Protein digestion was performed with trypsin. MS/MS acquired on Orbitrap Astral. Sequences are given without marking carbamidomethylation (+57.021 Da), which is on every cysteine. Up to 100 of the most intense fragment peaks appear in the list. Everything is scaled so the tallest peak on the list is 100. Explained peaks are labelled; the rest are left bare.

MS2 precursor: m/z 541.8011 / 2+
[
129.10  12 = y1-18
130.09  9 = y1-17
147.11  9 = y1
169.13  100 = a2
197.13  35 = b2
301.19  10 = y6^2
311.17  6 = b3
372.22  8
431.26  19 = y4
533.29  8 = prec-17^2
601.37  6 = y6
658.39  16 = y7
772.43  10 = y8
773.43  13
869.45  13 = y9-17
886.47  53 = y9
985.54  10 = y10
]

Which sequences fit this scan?
* PVNNGGIGQVK | 99%

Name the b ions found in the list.
b2 and b3.

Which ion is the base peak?
You are looking at a2 at m/z 169.13, which corresponds to the first 2 residues (PV), charge 1+, minus CO.

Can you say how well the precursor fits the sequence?
Error -0.3 ppm vs. calculated m/z 541.8013.